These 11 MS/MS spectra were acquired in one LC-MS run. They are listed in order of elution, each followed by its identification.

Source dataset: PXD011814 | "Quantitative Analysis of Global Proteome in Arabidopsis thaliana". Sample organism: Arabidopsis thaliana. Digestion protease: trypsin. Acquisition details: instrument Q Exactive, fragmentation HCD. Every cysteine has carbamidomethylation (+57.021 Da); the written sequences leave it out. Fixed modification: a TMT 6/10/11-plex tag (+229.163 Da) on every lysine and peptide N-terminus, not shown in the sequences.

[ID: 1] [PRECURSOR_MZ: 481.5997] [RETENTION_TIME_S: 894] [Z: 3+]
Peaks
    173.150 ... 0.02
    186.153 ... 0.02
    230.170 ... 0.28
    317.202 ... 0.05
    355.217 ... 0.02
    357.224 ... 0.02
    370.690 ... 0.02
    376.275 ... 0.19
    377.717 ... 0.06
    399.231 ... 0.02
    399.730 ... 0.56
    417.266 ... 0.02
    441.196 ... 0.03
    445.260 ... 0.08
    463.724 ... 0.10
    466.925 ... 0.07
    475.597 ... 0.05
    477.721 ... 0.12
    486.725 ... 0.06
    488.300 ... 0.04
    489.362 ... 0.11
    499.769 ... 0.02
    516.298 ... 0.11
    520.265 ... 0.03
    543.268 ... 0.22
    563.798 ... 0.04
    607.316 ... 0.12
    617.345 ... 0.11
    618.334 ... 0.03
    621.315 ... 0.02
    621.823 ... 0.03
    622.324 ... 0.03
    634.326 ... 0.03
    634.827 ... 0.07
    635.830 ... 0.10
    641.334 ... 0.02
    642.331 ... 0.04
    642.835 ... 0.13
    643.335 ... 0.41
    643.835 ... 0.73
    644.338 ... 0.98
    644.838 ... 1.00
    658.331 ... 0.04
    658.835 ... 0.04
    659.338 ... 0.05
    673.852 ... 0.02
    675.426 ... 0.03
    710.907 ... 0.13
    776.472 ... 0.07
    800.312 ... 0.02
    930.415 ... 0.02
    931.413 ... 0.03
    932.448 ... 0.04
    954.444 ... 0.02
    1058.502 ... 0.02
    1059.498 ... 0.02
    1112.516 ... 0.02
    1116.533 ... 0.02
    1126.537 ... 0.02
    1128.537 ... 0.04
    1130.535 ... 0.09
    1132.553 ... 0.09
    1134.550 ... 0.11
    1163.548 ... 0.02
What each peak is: y_1 +K (376.275); y_2 +I (489.362); y_5++ +TGE(na) (399.730); y_7++ +AE (499.769); y_8++ +Q (563.798); b_1 +S (317.202); b_2 +Q (445.260); b_3 +A (516.298); a_2 (417.266); a_3 (488.300); precursor-H2O+++ (475.597); tag ion (230.170)
Leading candidate: SQAETGEIK + a sodium ion in place of a proton (+21.982 Da) (site open), 0.90

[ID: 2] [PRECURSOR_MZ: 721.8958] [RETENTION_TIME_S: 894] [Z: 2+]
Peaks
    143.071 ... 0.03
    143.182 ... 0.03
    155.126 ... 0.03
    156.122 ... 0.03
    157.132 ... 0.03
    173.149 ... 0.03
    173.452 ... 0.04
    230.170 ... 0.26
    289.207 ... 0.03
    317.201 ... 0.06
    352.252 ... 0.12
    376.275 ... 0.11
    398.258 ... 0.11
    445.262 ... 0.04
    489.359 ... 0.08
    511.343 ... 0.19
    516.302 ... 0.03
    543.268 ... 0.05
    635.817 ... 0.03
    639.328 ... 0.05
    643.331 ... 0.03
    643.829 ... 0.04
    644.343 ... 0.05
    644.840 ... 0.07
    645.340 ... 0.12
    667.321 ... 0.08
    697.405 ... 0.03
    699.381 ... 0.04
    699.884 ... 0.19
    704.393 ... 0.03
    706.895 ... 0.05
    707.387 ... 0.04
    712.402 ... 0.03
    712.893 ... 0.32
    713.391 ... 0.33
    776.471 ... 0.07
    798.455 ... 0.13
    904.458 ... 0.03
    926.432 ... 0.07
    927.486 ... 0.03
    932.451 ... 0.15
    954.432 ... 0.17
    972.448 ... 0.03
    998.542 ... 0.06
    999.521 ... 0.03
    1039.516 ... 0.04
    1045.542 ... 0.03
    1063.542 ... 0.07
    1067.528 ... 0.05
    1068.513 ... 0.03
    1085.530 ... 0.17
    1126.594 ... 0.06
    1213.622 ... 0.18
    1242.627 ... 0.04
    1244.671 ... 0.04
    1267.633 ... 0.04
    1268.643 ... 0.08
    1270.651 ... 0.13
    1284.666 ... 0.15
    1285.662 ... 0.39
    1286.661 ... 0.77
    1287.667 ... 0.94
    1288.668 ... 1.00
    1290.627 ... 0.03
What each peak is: y_1 +K (376.275); y_2 +I (489.359); y_4 +GE(na) (697.405); y_5 +T (798.455); y_6 +E (927.486); y_7 +A (998.542); y_8 +Q (1126.594); b_1 +S (317.201); b_2 +Q (445.262); b_3 +A (516.302); b_4 +E (645.340); b_7 +TGE(na) (954.432); b_8 +I (1067.528); a_1 (289.207); precursor-H2O++ (712.893); precursor-NH3++ (713.391); tag ion (230.170)
Leading candidate: SQAETGEIK + a sodium ion in place of a proton (+21.982 Da) (site open), 0.90

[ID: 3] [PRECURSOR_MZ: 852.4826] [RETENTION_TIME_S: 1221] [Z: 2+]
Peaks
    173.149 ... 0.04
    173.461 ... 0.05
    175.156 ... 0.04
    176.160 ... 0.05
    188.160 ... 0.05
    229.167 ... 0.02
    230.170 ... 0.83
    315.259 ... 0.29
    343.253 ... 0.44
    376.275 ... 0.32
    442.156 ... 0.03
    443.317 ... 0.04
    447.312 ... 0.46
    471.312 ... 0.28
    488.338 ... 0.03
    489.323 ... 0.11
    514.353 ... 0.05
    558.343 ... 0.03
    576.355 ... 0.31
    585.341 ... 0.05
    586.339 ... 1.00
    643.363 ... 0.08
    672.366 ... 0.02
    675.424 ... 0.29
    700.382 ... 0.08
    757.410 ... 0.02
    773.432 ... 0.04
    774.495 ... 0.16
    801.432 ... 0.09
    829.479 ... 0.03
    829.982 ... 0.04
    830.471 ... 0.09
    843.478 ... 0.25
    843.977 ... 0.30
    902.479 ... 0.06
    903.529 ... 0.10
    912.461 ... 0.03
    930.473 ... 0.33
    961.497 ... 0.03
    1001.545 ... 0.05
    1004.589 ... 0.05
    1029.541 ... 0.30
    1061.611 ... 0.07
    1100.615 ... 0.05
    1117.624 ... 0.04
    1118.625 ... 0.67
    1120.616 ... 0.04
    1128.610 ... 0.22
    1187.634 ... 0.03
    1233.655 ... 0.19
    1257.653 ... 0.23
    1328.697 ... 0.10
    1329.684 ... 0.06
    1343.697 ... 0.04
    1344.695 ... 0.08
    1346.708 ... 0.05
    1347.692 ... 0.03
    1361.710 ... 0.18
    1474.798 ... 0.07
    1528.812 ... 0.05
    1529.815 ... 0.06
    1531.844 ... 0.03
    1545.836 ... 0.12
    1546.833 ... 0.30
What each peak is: y_1 +K (376.275); y_2 +A (447.312); y_3 +E (576.355); y_4 +V (675.424); y_5 +V (774.495); y_6 +E (903.529); y_7 +T (1004.589); y_8 +G (1061.611); y_9 +G (1118.625); y_10 +N(deam) (1233.655); y_11 +Q (1361.710); b_1 +I (343.253); b_2 +Q (471.312); b_3 +N(deam) (586.339); b_4 +G (643.363); b_5 +G (700.382); b_6 +T (801.432); b_7 +E (930.473); b_8 +V (1029.541); b_9 +V (1128.610); b_10 +E (1257.653); b_11 +A (1328.697); y_9-H2O (1100.615); y_11-H2O (1343.697); y_11-NH3 (1344.695); b_7-H2O (912.461); a_1 (315.259); a_2 (443.317); a_3 (558.343); a_6 (773.432); a_7 (902.479); a_8 (1001.545); precursor-H2O++ (843.478); precursor-NH3++ (843.977); tag ion (230.170)
Leading candidate: IQN(deam)GGTEVVEAK, 0.99
Elemental formula: C68[13C]8H128N16[15N]2O25; Theoretical neutral mass: 1702.9507 Da; Order not fixed by the main ion series: none

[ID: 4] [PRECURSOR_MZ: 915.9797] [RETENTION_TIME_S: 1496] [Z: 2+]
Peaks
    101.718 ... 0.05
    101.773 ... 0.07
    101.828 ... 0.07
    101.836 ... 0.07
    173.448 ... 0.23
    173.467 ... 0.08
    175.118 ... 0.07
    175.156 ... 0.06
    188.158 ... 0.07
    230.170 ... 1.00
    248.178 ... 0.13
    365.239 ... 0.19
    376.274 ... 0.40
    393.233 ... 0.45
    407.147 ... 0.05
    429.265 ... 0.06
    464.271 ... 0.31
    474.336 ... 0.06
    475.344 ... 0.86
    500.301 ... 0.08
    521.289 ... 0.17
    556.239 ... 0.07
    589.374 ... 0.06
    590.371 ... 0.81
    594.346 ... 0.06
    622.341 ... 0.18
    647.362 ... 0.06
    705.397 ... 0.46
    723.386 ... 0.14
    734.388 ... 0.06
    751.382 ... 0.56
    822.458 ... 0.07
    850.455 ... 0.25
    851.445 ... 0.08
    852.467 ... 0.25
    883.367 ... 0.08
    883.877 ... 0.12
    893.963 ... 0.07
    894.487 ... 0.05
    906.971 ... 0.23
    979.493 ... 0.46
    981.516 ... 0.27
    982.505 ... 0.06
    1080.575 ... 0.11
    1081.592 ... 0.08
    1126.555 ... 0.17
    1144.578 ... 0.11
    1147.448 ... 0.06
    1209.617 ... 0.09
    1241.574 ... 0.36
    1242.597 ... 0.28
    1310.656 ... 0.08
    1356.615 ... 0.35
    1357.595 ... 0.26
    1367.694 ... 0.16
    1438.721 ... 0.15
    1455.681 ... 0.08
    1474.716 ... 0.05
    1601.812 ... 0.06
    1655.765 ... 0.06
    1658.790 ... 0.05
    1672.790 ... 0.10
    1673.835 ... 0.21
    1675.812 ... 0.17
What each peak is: y_1 +K (376.274); y_2 +V (475.344); y_3 +D (590.371); y_4 +N(deam) (705.397); y_5 +F (852.467); y_6 +E (981.516); y_7 +V (1080.575); y_8 +E (1209.617); y_9 +T (1310.656); y_10 +G (1367.694); y_11 +A (1438.721); b_1 +Y (393.233); b_2 +A (464.271); b_3 +G (521.289); b_4 +T (622.341); b_5 +E (751.382); b_6 +V (850.455); b_7 +E (979.493); b_8 +F (1126.555); b_9 +N(deam) (1241.574); b_10 +D (1356.615); b_11 +V (1455.681); a_1 (365.239); a_4 (594.346); a_5 (723.386); a_6 (822.458); precursor-H2O++ (906.971); tag ion (230.170)
Leading candidate: YAGTEVEFN(deam)DVK, 0.99
Elemental formula: C77[13C]8H129N15[15N]2O27; Theoretical neutral mass: 1829.9453 Da; Order not fixed by the main ion series: none

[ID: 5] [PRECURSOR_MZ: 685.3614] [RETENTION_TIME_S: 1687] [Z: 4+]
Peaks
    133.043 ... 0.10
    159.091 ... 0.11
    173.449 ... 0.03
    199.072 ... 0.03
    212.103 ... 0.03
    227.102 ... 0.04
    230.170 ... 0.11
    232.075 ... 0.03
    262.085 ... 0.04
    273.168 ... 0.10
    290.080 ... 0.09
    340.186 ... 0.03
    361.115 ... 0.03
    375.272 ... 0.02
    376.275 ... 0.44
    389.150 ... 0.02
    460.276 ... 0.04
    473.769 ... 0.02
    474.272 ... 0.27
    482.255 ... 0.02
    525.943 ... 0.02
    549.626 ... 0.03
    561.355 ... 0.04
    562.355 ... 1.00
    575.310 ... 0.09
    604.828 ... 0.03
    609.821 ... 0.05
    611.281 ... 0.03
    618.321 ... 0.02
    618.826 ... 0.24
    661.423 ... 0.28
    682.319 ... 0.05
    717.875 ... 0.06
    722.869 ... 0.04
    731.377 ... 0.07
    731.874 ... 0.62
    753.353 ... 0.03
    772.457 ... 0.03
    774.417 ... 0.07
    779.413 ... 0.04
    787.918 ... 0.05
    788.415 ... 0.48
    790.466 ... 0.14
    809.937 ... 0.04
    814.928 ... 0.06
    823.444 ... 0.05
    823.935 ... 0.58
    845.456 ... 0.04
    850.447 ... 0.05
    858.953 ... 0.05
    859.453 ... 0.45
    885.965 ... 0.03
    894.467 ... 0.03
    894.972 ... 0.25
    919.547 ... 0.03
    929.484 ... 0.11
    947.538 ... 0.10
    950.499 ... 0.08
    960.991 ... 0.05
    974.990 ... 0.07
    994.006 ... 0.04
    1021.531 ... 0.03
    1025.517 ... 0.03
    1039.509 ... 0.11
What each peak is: y_1 +K (376.275); y_2 +W (562.355); y_3 +V (661.423); y_4 +E (790.466); y_5 +C (950.499); y_6 +A (1021.531); b_4 (947.538); b_4++ (474.272); b_5++ +W(ox) (575.310); b_6++ +S (618.826); b_8++ +PE (731.874); b_9++ +L (788.415); b_10++ +A (823.935); b_11++ +A (859.453); b_12++ +A (894.972); b_13++ +C (974.990); b_14++ +E (1039.509); y_2-NH3++ (273.168); y_4-H2O (772.457); b_6-H2O++ (609.821); b_8-H2O++ (722.869); b_9-H2O++ (779.413); b_10-H2O++ (814.928); b_11-H2O++ (850.447); b_12-H2O++ (885.965); a_4 (919.547); int PE (227.102); int AC (232.075); int CE-CO (262.085); int CE (290.080); int PEL (340.186); int ACE (361.115); int CEV (389.150); imm. C(cam) (133.043); imm. W (159.091); tag ion (230.170)
Leading candidate: EACKW(ox)SPELAAACEVWK, 0.90
Elemental formula: C114[13C]12H195N26[15N]3O34S2; Theoretical neutral mass: 2737.4176 Da; Order not fixed by the main ion series: E1-K4, P7-E8

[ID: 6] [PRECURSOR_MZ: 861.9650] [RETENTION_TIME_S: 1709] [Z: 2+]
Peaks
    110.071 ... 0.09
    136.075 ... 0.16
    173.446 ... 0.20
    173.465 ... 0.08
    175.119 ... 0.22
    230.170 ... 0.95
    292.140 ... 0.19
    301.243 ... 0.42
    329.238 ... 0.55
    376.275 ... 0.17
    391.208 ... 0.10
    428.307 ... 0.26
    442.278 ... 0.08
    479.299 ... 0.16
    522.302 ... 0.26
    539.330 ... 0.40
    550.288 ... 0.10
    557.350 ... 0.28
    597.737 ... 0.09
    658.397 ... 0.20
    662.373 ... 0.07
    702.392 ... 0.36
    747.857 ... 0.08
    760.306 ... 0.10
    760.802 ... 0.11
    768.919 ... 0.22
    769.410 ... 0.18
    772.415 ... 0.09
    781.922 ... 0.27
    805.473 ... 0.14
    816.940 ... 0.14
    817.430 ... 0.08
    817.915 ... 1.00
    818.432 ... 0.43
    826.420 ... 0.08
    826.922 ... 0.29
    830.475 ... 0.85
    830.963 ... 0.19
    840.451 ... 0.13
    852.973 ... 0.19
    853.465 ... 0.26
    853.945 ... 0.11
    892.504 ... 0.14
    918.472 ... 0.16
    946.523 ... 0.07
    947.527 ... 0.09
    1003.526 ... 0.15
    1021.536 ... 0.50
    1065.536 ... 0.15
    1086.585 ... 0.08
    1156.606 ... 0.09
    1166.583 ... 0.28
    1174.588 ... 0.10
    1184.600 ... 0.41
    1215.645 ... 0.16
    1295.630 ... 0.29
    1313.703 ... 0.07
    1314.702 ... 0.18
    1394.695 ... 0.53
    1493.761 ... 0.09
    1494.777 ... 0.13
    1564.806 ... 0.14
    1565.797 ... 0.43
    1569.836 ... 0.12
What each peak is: y_1 +R (175.119); y_4 +PLG (442.278); y_5 +P (539.330); y_6 +Y (702.392); y_8 +SE (918.472); y_9 +F (1065.536); y_10 +T (1166.583); y_11 +E (1295.630); y_12 +V (1394.695); b_1 +V (329.238); b_2 +V (428.307); b_3 +E (557.350); b_4 +T (658.397); b_5 +F (805.473); b_6 +S (892.504); b_7 +E (1021.536); b_8 +Y (1184.600); y_5-NH3 (522.302); b_7-H2O (1003.526); a_1 (301.243); a_8 (1156.606); imm. Y (136.075); tag ion (230.170)
Leading candidate: VVETFSEYPPLGR, 0.99
Elemental formula: C77[13C]4H124N17[15N]O23; Theoretical neutral mass: 1721.9191 Da; Order not fixed by the main ion series: P10-G12

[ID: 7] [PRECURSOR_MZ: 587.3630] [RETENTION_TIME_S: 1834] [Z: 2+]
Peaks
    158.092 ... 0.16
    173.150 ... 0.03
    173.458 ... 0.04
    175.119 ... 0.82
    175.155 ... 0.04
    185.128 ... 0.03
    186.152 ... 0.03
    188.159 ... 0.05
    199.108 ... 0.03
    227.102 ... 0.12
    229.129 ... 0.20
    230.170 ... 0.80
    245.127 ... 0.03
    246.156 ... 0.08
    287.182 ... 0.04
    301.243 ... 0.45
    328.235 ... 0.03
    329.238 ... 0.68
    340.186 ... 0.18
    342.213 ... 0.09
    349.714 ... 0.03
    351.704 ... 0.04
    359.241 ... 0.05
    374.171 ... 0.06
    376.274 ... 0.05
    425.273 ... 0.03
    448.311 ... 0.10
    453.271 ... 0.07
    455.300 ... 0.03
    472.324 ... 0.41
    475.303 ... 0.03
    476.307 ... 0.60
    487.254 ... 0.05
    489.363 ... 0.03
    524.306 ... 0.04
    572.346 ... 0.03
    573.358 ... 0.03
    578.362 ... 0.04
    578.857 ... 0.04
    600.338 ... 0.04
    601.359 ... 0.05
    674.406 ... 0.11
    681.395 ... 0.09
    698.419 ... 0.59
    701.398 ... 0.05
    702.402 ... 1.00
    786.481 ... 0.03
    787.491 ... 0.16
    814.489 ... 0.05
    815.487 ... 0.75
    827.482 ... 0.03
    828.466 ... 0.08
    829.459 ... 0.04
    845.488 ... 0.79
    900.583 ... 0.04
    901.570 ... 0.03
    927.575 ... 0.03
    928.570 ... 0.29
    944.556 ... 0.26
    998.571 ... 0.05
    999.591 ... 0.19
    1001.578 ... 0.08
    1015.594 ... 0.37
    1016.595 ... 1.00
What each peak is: y_1 +R (175.119); y_2 +A (246.156); y_3 +L (359.241); y_4 +L (472.324); y_6 +PE (698.419); y_6++ (349.714); y_7 +F (845.488); b_1 +V (329.238); b_2 +F (476.307); b_3 +P (573.358); b_4 +E (702.402); b_5 +L (815.487); b_6 +L (928.570); y_1-NH3 (158.092); y_2-NH3 (229.129); y_3-NH3 (342.213); y_4-NH3 (455.300); y_6-NH3 (681.395); y_7-H2O (827.482); y_7-NH3 (828.466); a_1 (301.243); a_2 (448.311); a_4 (674.406); a_5 (787.491); precursor-H2O++ (578.362); int LA (185.128); int PE-CO (199.108); int PE (227.102); int FP (245.127); int PEL (340.186); int FPE (374.171); int PELL (453.271); int FPEL (487.254); int PELLA (524.306); tag ion (230.170)
Leading candidate: VFPELLAR, 0.99
Elemental formula: C53[13C]4H93N12[15N]O13; Theoretical neutral mass: 1172.7120 Da; Order not fixed by the main ion series: none

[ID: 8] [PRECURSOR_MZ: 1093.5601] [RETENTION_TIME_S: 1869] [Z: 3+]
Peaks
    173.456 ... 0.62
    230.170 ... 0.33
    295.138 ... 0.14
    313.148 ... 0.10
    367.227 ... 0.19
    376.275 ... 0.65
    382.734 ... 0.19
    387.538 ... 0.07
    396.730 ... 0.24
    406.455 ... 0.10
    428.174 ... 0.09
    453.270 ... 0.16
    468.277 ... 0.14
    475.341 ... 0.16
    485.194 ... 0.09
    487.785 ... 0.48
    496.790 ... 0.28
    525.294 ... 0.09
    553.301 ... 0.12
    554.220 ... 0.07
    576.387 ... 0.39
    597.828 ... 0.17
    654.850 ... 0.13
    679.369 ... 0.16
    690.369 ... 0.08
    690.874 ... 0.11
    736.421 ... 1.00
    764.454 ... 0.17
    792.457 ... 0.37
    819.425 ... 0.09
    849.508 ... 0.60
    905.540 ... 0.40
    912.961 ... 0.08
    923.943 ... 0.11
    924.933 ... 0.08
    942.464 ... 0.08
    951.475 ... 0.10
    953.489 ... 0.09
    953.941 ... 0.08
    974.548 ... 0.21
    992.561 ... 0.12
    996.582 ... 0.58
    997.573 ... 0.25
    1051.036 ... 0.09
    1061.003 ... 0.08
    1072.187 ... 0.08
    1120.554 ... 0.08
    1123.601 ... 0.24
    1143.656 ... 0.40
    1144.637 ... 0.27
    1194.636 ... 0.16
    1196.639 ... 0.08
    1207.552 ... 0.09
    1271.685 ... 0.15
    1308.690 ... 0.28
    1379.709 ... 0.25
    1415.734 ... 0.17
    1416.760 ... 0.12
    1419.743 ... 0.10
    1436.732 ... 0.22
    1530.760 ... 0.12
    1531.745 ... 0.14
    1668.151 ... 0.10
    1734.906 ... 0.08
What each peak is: y_1 +K (376.275); y_2 +V (475.341); y_3 +T (576.387); y_4 +C (736.421); y_5 +I (849.508); y_6 +F (996.582); y_7 +F (1143.656); y_8 +Q (1271.685); y_10 +GS (1415.734); y_11 +N(deam) (1530.760); b_1 +H (367.227); b_2 +T (468.277); b_3 +G (525.294); b_5 +PG (679.369); b_6 +I (792.457); b_6++ (396.730); b_7 +L (905.540); b_7++ (453.270); b_8 +S (992.561); b_8++ (496.790); b_9 +M (1123.601); b_10 +A (1194.636); b_10++ (597.828); b_11 +N (1308.690); b_11++ (654.850); b_12 +A (1379.709); b_12++ (690.369); b_13 +G (1436.732); y_14-H2O++ (912.961); b_8-H2O (974.548); b_8-H2O++ (487.785); b_9-H2O++ (553.301); b_13-NH3 (1419.743); b_17-NH3++ (923.943); a_6 (764.454); int PNT-H2O (295.138); int PNT (313.148); int PNTN(deam) (428.174); int PNTN(deam)G (485.194); tag ion (230.170); b_12++ M+1 (690.874)
Leading candidate: HTGPGILSMANAGPNTN(deam)GSQFFICTVK, 0.85
Elemental formula: C138[13C]8H230N36[15N]2O43S2; Theoretical neutral mass: 3277.6629 Da; Order not fixed by the main ion series: P4-G5, P14-T16, G18-S19

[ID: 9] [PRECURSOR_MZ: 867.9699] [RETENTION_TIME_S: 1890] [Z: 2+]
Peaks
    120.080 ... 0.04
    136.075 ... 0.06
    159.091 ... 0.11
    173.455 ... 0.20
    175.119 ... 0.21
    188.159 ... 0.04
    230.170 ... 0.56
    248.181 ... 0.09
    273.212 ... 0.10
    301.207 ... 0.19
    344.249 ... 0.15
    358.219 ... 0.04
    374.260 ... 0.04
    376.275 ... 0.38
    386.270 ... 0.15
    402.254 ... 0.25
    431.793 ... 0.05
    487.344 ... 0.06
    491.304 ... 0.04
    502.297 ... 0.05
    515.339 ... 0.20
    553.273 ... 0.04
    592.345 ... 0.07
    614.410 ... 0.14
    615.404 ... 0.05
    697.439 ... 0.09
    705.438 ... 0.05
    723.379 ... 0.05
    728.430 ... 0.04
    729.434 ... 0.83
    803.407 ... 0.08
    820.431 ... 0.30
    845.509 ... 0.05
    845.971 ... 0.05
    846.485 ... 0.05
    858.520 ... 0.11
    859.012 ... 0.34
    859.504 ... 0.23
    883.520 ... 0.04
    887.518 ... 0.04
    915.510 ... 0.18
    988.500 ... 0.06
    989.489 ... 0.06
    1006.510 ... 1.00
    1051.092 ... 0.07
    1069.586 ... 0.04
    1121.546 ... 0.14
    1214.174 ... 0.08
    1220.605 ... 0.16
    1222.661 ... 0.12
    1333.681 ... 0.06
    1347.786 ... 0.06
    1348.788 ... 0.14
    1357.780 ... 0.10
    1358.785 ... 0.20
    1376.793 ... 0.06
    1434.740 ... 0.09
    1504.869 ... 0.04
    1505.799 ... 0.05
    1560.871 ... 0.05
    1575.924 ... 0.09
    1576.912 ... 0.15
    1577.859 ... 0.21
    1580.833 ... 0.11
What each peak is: y_1 +R (175.119); y_5 (553.273); y_7 +GL (723.379); y_8 +P (820.431); y_9 +W (1006.510); y_10 +D (1121.546); y_11 +V (1220.605); y_12 +I (1333.681); y_13 +T (1434.740); b_1 +A (301.207); b_2 +T (402.254); b_3 +I (515.339); b_4 +V (614.410); b_5 +D (729.434); b_6 +W (915.510); b_8 +PG (1069.586); y_8-NH3 (803.407); y_9-H2O (988.500); y_9-NH3 (989.489); a_1 (273.212); a_2 (374.260); a_3 (487.344); a_6 (887.518); imm. Y (136.075); imm. W (159.091); tag ion (230.170)
Leading candidate: ATIVDWPGLGYSAR, 0.99
Elemental formula: C77[13C]4H124N19[15N]O22; Theoretical neutral mass: 1733.9304 Da; Order not fixed by the main ion series: G10-A13

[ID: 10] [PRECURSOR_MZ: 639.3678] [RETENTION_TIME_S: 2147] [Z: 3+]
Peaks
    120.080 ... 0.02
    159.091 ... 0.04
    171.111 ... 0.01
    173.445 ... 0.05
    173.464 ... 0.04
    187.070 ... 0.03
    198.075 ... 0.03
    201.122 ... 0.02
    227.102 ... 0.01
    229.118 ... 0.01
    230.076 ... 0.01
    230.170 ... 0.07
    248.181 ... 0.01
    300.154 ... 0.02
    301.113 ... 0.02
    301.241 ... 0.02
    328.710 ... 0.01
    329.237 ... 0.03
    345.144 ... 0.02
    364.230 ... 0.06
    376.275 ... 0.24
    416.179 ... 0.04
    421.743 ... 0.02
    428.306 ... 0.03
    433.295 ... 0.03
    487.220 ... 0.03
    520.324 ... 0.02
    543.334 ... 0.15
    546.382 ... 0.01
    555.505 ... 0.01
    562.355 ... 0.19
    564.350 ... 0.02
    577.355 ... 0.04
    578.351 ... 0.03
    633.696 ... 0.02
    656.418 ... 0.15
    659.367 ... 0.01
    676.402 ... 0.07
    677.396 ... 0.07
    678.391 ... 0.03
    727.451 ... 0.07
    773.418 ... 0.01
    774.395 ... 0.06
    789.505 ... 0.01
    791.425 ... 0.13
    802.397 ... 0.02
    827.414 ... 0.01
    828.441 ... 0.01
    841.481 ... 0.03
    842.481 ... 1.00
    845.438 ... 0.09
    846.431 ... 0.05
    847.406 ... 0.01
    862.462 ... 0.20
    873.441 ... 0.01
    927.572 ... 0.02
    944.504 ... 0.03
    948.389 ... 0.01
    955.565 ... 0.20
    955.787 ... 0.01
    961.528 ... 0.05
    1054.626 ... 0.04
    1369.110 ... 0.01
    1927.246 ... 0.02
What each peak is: y_1 +K (376.275); y_2 +W (562.355); y_3 +N (676.402); y_4 +N(deam) (791.425); y_5 +A (862.462); y_6 +V (961.528); b_1 +V (329.237); b_2 +V (428.306); b_3 +D (543.334); b_4 +L (656.418); b_5 +A (727.451); b_6 +D (842.481); b_7 +I (955.565); b_8 +V (1054.626); y_3-NH3 (659.367); y_4-H2O (773.418); y_4-NH3 (774.395); y_5-NH3 (845.438); y_6-NH3 (944.504); a_1 (301.241); a_7 (927.572); precursor-NH3+++ (633.696); int VA (171.111); int AD (187.070); int DL-CO (201.122); int DL (229.118); int N(deam)N (230.076); int DLA (300.154); int AN(deam)N (301.113); imm. W (159.091); tag ion (230.170)
Leading candidate: VVDLADIVAN(deam)NWK, 0.95
Elemental formula: C82[13C]8H144N18[15N]2O25; Theoretical neutral mass: 1915.0821 Da; Order not fixed by the main ion series: none

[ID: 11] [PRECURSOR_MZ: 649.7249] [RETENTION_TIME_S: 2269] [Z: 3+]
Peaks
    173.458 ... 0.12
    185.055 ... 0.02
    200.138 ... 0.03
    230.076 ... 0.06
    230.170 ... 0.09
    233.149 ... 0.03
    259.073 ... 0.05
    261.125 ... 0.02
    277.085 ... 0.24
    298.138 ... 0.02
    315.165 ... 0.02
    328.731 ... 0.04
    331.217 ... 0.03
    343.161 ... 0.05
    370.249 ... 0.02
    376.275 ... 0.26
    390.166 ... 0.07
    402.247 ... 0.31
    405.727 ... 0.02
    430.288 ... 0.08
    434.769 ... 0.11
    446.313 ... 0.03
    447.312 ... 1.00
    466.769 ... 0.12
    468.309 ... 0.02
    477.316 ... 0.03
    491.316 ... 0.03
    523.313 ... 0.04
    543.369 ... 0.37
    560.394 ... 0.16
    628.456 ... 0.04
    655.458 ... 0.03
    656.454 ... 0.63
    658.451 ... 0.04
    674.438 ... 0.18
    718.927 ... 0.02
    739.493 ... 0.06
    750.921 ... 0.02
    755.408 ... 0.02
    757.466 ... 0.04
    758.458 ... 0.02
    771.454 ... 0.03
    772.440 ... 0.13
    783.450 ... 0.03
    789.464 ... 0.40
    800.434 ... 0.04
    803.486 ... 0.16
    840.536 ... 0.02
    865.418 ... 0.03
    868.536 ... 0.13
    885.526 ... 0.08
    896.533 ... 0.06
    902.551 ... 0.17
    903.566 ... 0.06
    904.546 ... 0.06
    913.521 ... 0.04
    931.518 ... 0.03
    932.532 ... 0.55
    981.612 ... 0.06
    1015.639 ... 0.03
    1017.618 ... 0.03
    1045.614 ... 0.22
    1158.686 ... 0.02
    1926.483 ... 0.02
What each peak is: y_1 +K (376.275); y_2 +A (447.312); y_3 +I (560.394); y_4 +N (674.438); y_5 +N(deam) (789.464); y_6 +I (902.551); y_7 +L (1015.639); b_1 +T (331.217); b_2 +V (430.288); b_3 +L (543.369); b_4 +I (656.454); b_5 +M(ox) (803.486); b_6 +E (932.532); b_7 +L (1045.614); y_5-NH3 (772.440); y_6-NH3 (885.526); b_5-CH4SO (739.493); b_6-CH4SO (868.536); b_7-CH4SO (981.612); a_4 (628.456); a_7 (1017.618); int N(deam)N (230.076); int M(ox)E-H2O (259.073); int IM(ox) (261.125); int M(ox)E (277.085); int IN(deam)N (343.161); int IM(ox)E (390.166); tag ion (230.170)
Leading candidate: TVLIM(ox)ELIN(deam)NIAK, 0.95
Elemental formula: C82[13C]8H157N17[15N]2O25S; Theoretical neutral mass: 1946.1528 Da; Order not fixed by the main ion series: none